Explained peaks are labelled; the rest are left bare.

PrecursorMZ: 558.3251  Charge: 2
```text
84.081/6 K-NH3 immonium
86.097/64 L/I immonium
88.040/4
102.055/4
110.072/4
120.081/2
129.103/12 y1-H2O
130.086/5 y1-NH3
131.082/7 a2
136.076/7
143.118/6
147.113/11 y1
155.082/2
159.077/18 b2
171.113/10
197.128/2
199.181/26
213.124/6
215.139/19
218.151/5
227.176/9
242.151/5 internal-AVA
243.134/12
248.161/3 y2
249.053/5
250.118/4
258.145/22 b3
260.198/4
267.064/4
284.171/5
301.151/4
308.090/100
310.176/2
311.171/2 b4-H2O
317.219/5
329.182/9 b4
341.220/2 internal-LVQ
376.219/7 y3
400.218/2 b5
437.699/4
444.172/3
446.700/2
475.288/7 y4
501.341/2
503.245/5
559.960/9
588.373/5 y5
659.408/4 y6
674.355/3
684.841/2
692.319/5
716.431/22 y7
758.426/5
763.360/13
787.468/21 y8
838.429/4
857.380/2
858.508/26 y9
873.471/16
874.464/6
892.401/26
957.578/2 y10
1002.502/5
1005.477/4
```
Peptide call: SAVAAGALVQTK
Assignment confidence: high, 99%
Next best: none
PTMs: none
Theoretical neutral mass: 1114.6346 Da
Bonds covered: 10 of 11
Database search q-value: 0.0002
Residues whose order the peaks leave open: S1-A2

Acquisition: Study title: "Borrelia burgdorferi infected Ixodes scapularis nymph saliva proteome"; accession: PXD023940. Conditions of this sample: organism: Ixodes scapularis; material: saliva. Proteins were digested with trypsin. MS/MS acquired on Q Exactive.